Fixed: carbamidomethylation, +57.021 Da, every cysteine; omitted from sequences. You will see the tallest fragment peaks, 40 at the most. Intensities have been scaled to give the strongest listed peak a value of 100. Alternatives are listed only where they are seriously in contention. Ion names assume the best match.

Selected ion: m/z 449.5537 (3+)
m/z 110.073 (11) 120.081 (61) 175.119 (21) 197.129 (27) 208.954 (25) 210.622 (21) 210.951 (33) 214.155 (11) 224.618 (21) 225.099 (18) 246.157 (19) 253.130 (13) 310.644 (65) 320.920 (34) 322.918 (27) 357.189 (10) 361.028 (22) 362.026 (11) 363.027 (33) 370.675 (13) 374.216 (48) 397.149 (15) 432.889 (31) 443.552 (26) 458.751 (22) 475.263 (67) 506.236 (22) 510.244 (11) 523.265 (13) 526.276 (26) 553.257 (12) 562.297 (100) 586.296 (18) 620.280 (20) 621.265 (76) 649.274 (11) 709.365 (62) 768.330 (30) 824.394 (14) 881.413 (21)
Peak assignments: 175.119 y1 +R; 246.157 y2 +A; 374.216 y3 +Q; 475.263 y4 +T; 562.297 y5 +S; 709.365 y6 +F; 824.394 y7 +N(deam); 881.413 y8 +G; 553.257 y10²⁺ +SH; 523.265 b5; 357.189 y3-NH3; 224.618 b4-H2O²⁺; 506.236 b5-NH3; 253.130 b5-H2O²⁺; 620.280 b6-H2O; 621.265 b6-NH3; 310.644 b6-H2O²⁺; 768.330 b7-NH3; 214.155 a2; 443.552 precursor-H2O³⁺; 225.099 internal-SH; 397.149 internal-SHGN(deam); 110.073 Imm-H; 120.081 Imm-F
ID: QISHGN(deam)FSTQAR
Assignment confidence: 99%
Alternative assignments: none in contention
Calculated monoisotopic mass: 1345.6375 Da

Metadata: Sample species: Homo sapiens. Digestion protease: trypsin. Fragmentation technique: HCD.